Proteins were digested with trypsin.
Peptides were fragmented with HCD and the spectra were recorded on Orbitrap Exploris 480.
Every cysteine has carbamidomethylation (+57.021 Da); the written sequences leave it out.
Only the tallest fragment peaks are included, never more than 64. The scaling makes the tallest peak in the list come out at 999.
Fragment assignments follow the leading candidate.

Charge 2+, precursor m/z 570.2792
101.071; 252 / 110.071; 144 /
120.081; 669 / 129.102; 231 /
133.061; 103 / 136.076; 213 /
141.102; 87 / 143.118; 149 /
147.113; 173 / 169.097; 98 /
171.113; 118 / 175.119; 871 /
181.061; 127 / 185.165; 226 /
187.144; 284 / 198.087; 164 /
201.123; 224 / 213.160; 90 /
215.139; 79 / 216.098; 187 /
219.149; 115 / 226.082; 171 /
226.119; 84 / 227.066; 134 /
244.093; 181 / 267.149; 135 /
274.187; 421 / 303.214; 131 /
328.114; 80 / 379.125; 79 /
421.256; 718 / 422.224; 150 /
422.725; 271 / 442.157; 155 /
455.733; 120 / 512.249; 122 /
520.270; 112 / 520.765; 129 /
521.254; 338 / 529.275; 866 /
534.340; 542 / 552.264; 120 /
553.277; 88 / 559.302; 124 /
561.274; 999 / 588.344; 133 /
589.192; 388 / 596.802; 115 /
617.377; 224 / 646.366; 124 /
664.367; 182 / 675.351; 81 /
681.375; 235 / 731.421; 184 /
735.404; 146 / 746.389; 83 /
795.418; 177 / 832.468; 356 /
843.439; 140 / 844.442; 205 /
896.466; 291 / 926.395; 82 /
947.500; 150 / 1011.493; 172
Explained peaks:
175.119  y1
274.187  y2
421.256  y3
534.340  y4
681.375  y5
795.418  y6
896.466  y7
1011.493  y8
244.093  b2
617.377  y5-CH4SO
731.421  y6-CH4SO
832.468  y7-CH4SO
947.500  y8-CH4SO
226.082  b2-H2O
227.066  b2-NH3
328.114  b3-NH3
442.157  b4-NH3
589.192  b5-NH3
101.071  a1
216.098  a2
561.274  p-H2O²⁺
120.081  Imm-F
Likeliest peptide: QDTNM[Oxidation]LFVR, probability 99%
Calculated monoisotopic mass: 1138.5441 Da
Error: -0.2 ppm
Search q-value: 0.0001